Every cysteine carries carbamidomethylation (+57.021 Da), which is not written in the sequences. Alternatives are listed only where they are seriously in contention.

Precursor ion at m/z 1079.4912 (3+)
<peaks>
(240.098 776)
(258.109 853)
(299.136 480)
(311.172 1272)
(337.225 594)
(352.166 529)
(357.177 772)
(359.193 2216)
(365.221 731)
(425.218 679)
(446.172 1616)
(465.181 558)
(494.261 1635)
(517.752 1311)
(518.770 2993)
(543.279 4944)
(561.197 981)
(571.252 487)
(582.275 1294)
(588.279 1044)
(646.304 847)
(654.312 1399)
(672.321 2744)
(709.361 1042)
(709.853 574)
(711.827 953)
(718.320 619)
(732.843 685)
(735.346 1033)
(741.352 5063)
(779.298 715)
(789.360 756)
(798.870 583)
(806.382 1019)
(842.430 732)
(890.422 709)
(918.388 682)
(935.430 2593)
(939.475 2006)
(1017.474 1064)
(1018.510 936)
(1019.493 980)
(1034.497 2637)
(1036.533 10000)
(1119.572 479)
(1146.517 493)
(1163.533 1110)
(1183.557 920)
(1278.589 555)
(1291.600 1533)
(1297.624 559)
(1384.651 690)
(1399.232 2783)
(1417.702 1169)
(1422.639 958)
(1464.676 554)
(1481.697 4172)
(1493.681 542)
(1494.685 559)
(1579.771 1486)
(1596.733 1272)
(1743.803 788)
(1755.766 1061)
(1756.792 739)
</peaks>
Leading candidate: NPVNYFAEVEQMAFDPSNM[+15.9949]PPGIEPSPDK
Reliability: 99%
Lower-ranked matches: -
Chemical formula: C143H210N34O48S2
Monoisotopic mass: 3235.4478 Da
Protein: Catalase (Cat, P24270)
Measured neutral mass: 3235.452 Da
Labelled peaks:
<peaks>
(240.098 776) = internal EQ-H2O
(258.109 853) = internal EQ
(299.136 480) = internal PSN
(311.172 1272) = b3
(337.225 594) = none
(352.166 529) = none
(357.177 772) = internal VEQ
(359.193 2216) = y3
(365.221 731) = internal PPGI
(425.218 679) = b4
(446.172 1616) = internal PSNM[+15.9949]
(465.181 558) = internal MAFD
(494.261 1635) = internal PPGIE
(517.752 1311) = none
(518.770 2993) = y10 2+
(543.279 4944) = y5
(561.197 981) = none
(571.252 487) = b5-NH3
(582.275 1294) = none
(588.279 1044) = b5
(646.304 847) = none
(654.312 1399) = y6-H2O
(672.321 2744) = y6
(709.361 1042) = none
(709.853 574) = none
(711.827 953) = none
(718.320 619) = b6-NH3
(732.843 685) = y14-NH3 2+
(735.346 1033) = b6
(741.352 5063) = y14 2+
(779.298 715) = none
(789.360 756) = b7-NH3
(798.870 583) = y15 2+
(806.382 1019) = b7
(842.430 732) = y8
(890.422 709) = none
(918.388 682) = b8-NH3
(935.430 2593) = b8
(939.475 2006) = y9
(1017.474 1064) = b9-NH3
(1018.510 936) = y10-H2O
(1019.493 980) = y10-NH3
(1034.497 2637) = b9
(1036.533 10000) = y10
(1119.572 479) = y11-CH4SO
(1146.517 493) = b10-NH3
(1163.533 1110) = b10
(1183.557 920) = y11
(1278.589 555) = none
(1291.600 1533) = b11
(1297.624 559) = y12
(1384.651 690) = y13
(1399.232 2783) = none
(1417.702 1169) = y14-CH4SO
(1422.639 958) = b12
(1464.676 554) = y14-NH3
(1481.697 4172) = y14
(1493.681 542) = b13
(1494.685 559) = b13 isotope
(1579.771 1486) = none
(1596.733 1272) = y15
(1743.803 788) = y16
(1755.766 1061) = b15
(1756.792 739) = none
</peaks>

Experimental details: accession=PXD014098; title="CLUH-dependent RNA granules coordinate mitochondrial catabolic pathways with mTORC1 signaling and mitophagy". Source organism: Mus musculus. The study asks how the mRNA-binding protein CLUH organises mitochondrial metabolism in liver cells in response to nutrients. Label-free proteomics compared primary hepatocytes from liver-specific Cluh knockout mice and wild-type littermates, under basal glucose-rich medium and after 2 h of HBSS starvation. Digestion enzyme: trypsin. Fragment spectra were generated by HCD and measured on Q Exactive.